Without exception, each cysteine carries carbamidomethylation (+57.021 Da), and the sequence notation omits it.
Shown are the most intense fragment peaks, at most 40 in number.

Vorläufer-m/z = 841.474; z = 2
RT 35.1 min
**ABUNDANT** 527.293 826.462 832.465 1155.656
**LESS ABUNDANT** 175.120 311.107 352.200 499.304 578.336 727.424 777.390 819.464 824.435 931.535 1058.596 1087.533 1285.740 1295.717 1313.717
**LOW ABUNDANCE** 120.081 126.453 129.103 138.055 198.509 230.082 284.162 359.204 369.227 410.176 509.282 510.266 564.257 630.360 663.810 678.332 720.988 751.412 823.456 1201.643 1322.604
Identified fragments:
m/z 1155.656: y11
m/z 527.293: b5
m/z 832.465: precursor-H2O++
m/z 578.336: y11++
m/z 1313.717: b13
m/z 352.200: y3-NH3
m/z 931.535: b9
m/z 1058.596: y10
m/z 175.120: y1
m/z 499.304: a5
m/z 1295.717: b13-H2O
m/z 751.412: y7
m/z 369.227: y3
m/z 510.266: b5-NH3
m/z 284.162: b3
m/z 509.282: b5-H2O
Sequence: SPVSRPPPLPPTSPPR (fairly confident)
Formula: C76H124N22O21 | Share of listed intensity explained: 64% | Protein: SH3 domain-containing protein (SMACR_07376, A0A8S8ZRZ9) | Residues the ladder does not order: S1-V3, S4-R5, P7-L9, P10-S13

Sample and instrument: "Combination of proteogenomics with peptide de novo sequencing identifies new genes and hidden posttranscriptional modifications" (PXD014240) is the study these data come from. Source organism: Sordaria macrospora. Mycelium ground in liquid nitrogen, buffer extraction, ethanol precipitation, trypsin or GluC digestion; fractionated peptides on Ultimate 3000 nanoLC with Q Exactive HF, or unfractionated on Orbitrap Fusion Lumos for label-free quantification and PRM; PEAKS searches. Sample conditions: strain: R19027 (wild type); genotype: wild type; genome: PRJNA391581; material: mycelium; time: 7 days; medium: BMM liquid medium; method: trypsin digestion, pH 8. The digestion used trypsin.